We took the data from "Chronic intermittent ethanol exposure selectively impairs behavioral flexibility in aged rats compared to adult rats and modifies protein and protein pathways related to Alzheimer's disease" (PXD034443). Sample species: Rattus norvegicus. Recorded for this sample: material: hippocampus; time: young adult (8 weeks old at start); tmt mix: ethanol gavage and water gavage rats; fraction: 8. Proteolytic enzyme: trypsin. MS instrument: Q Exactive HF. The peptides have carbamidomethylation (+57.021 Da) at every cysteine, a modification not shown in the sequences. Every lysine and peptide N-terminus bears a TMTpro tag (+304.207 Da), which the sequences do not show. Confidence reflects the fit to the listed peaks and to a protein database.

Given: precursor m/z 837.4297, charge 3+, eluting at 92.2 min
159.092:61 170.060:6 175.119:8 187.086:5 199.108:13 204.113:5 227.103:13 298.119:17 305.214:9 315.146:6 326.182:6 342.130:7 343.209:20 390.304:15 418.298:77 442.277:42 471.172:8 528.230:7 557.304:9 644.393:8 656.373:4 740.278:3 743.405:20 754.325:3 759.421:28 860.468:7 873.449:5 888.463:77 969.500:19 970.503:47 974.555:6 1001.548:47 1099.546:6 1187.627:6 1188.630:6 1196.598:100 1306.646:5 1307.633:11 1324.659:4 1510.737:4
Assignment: IPEDEIWQPEPESVDVPAR 0.99
Elemental formula: C106[13C]7H173N25[15N]2O37; Monoisotopic mass: 2509.2661 Da; Bonds covered: 13 of 18; Protein match: Amine oxidase [flavin-containing] B (Maob, P19643); Organism: Rattus norvegicus; Neutral mass: 2509.267 Da; Order not fixed by the main ion series: P2-E3, Q8-E10, P11-E12, P17-A18
Fragment assignments:
b5+	888.46
b1+	418.30
Imm-W	159.09
b6+	1001.55
y4+	442.28
b4+	759.42
y3+	343.21
y7+	743.41
y9+	969.50
a1+	390.30
internal PE	227.10
internal PE-CO	199.11
intact tag	305.21
y5+	557.30
b3+	644.39
internal PEDE	471.17
y1+	175.12
internal PESVD	528.23
internal PED	342.13
a5+	860.47
internal WQ	315.15
y3-NH3+	326.18
b7+ 13C	1188.63
b7+	1187.63
y6+	656.37